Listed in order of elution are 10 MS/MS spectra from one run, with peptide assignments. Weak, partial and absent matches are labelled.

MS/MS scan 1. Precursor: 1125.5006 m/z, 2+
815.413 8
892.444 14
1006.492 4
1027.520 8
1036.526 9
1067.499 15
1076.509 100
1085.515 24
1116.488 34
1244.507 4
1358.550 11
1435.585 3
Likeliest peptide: [TMTpro]-MQNHGY[Phospho]ENPTY[Phospho]K[TMTpro] (prob. 0.90)
Fragment ions:
815.413 8 b4
892.444 14 y4
1006.492 4 y5
1027.520 8 unknown
1036.526 9 unknown
1067.499 15 unknown
1076.509 100 p-H3PO4++
1085.515 24 unknown
1116.488 34 p-H2O++
1244.507 4 b7
1358.550 11 b8
1435.585 3 y8

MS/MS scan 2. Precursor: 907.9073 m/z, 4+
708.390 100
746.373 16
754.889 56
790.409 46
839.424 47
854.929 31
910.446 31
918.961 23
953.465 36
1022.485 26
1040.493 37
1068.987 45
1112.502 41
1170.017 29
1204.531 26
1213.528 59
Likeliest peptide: [TMTpro]-SSTQMNSYSDSGY[Phospho]QEAGSFHNSQNVSK[TMTpro] (prob. 0.85)
Fragment ions:
708.390 100 b4
746.373 16 y11-NH3++
754.889 56 y11++
790.409 46 y12++
839.424 47 b5
854.929 31 y13++
910.446 31 y14-NH3++
918.961 23 y14++
953.465 36 b6
1022.485 26 b7-H2O
1040.493 37 b7
1068.987 45 y16++
1112.502 41 y17++
1170.017 29 y18++
1204.531 26 y19-H2O++
1213.528 59 y19++

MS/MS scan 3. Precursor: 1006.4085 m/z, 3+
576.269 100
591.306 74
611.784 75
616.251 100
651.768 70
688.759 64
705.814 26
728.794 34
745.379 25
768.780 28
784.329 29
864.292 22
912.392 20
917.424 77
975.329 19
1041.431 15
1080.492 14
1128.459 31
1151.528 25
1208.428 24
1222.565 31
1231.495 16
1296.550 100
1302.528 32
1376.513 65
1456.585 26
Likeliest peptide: [TMTpro]-DGGGPGGDYAAMGAC[Carbamidomethyl]PASEQGY[Phospho]EEMR (prob. 0.70); [TMTpro]-DGGGPGGDYAAMGAC[Carbamidomethyl]PAS[Phospho]EQGYEEMR (prob. 0.15)
Fragment ions under the best match:
576.269 100 unknown
591.306 74 b4
611.784 75 unknown
616.251 100 unknown
651.768 70 unknown
688.759 64 y11++
705.814 26 unknown
728.794 34 unknown
745.379 25 b6
768.780 28 y12++
784.329 29 unknown
864.292 22 y6
912.392 20 unknown
917.424 77 b8
975.329 19 y7-NH3
1041.431 15 unknown
1080.492 14 b9
1128.459 31 unknown
1151.528 25 b10
1208.428 24 y9
1222.565 31 b11
1231.495 16 unknown
1296.550 100 unknown
1302.528 32 unknown
1376.513 65 y11
1456.585 26 unknown

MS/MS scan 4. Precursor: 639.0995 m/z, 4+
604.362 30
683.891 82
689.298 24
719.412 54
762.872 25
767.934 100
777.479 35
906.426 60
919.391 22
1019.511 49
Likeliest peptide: [TMTpro]-ISTY[Phospho]GLPAGGIQPHPQTK[TMTpro] (prob. 0.90)
Fragment ions:
604.362 30 unknown
683.891 82 y10++
689.298 24 unknown
719.412 54 y11++
762.872 25 unknown
767.934 100 y12++
777.479 35 y4
906.426 60 b5
919.391 22 unknown
1019.511 49 b6

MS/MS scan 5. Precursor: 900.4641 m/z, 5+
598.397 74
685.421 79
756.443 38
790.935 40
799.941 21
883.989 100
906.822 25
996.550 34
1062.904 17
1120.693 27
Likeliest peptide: [TMTpro]-AK[TMTpro]TQT[Phospho]PPVSPAPQPTEERLPSSPVY[Phospho]EDAASFK[TMTpro] (prob. 0.20); [TMTpro]-AK[TMTpro]TQTPPVS[Phospho]PAPQPTEERLPSSPVY[Phospho]EDAASFK[TMTpro] (prob. 0.10); [TMTpro]-AK[TMTpro]TQT[Phospho]PPVSPAPQPTEERLPSS[Phospho]PVYEDAASFK[TMTpro] (prob. 0.05); [TMTpro]-AK[TMTpro]T[Phospho]QTPPVSPAPQPTEERLPSSPVY[Phospho]EDAASFK[TMTpro] (prob. 0.05)
Fragment ions under the best match:
598.397 74 y2
685.421 79 y3
756.443 38 y4
790.935 40 b9-H2O++
799.941 21 b9++
883.989 100 b11++
906.822 25 unknown
996.550 34 b13++
1062.904 17 unknown
1120.693 27 b5-H3PO4

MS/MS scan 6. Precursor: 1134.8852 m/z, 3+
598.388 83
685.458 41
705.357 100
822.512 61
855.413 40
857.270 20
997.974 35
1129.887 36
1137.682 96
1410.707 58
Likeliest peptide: [TMTpro]-VPLAHPEDMDPSDNY[Phospho]AEPIDTIFK[TMTpro] (prob. 0.55)
Fragment ions:
598.388 83 y2
685.458 41 b4
705.357 100 b10++
822.512 61 b5
855.413 40 unknown
857.270 20 unknown
997.974 35 unknown
1129.887 36 unknown
1137.682 96 y7
1410.707 58 unknown

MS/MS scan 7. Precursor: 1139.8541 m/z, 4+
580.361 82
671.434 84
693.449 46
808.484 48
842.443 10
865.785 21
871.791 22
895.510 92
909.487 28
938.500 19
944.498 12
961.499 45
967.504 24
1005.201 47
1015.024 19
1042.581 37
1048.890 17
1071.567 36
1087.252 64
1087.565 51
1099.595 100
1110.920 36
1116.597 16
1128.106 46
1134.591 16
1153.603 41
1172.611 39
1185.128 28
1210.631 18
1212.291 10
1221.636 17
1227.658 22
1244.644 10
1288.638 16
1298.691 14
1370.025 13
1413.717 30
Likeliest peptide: [TMTpro]-K[TMTpro]GK[TMTpro]DGEY[Phospho]EELLNSSSISSLLDAQGFSDLEK[TMTpro] (prob. 0.90)
Fragment ions:
580.361 82 y2
671.434 84 b4++
693.449 46 y3
808.484 48 y4
842.443 10 unknown
865.785 21 unknown
871.791 22 unknown
895.510 92 y5
909.487 28 unknown
938.500 19 unknown
944.498 12 unknown
961.499 45 unknown
967.504 24 unknown
1005.201 47 unknown
1015.024 19 b9++
1042.581 37 y6
1048.890 17 unknown
1071.567 36 b10++
1087.252 64 unknown
1087.565 51 unknown
1099.595 100 y7
1110.920 36 unknown
1116.597 16 unknown
1128.106 46 b11++
1134.591 16 unknown
1153.603 41 unknown
1172.611 39 unknown
1185.128 28 b12++
1210.631 18 y8-NH3
1212.291 10 unknown
1221.636 17 unknown
1227.658 22 y8
1244.644 10 unknown
1288.638 16 b27+++
1298.691 14 y9
1370.025 13 unknown
1413.717 30 y10

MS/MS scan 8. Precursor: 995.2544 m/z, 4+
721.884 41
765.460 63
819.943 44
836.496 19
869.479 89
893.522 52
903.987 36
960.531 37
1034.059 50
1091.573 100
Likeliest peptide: [TMTpro]-SFIK[TMTpro]DY[Phospho]PVVSIEDPFDQDDWGAWQK[TMTpro] (prob. 0.90)
Fragment ions:
721.884 41 b6++
765.460 63 y3
819.943 44 b8++
836.496 19 y4
869.479 89 b9++
893.522 52 y5
903.987 36 b10-H2O++
960.531 37 b11-H2O++
1034.059 50 b12++
1091.573 100 b13++

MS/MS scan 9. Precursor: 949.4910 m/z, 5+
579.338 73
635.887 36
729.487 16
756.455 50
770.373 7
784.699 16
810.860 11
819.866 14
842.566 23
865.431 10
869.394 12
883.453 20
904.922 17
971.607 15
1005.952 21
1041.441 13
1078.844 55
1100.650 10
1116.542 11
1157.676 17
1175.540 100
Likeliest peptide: [TMTpro]-IIPTLEEGLQLPSPTATSQLPLESDAVEC[Carbamidomethyl]LNYQHY[Phospho]K[TMTpro] (prob. 0.65); [TMTpro]-IIPTLEEGLQLPSPTATSQLPLESDAVEC[Carbamidomethyl]LNY[Phospho]QHYK[TMTpro] (prob. 0.25)
Fragment ions under the best match:
579.338 73 unknown
635.887 36 unknown
729.487 16 b4
756.455 50 unknown
770.373 7 unknown
784.699 16 unknown
810.860 11 y9-H2O++
819.866 14 y9++
842.566 23 b5
865.431 10 unknown
869.394 12 y10++
883.453 20 unknown
904.922 17 y11++
971.607 15 b6
1005.952 21 y13++
1041.441 13 unknown
1078.844 55 unknown
1100.650 10 b7
1116.542 11 unknown
1157.676 17 b8
1175.540 100 y16++

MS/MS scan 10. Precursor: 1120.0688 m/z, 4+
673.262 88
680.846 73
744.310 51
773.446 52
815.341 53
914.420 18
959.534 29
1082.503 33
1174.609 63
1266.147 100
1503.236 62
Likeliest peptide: [TMTpro]-LPEEWSQWLGGSSWPGYVRPLPPAAIESPAVAAPAY[Phospho]SR (prob. 0.60)
Fragment ions:
673.262 88 y5
680.846 73 unknown
744.310 51 y6
773.446 52 b4
815.341 53 y7
914.420 18 y8
959.534 29 b5
1082.503 33 y10
1174.609 63 b7
1266.147 100 unknown
1503.236 62 unknown

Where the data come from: The sample derives from Homo sapiens. Urea lysis, trypsin digestion, phosphotyrosine immunoprecipitation or global IMAC enrichment after high-pH RP fractionation (12 fractions), TMTpro 16-plex labelling, nanoLC-MS/MS on Q Exactive HF-X with top-20 DDA. Recorded for this sample: strain: Cuto28 (ROS1 fusion lung adenocarcinoma cell line); material: cells. Proteolysis: trypsin.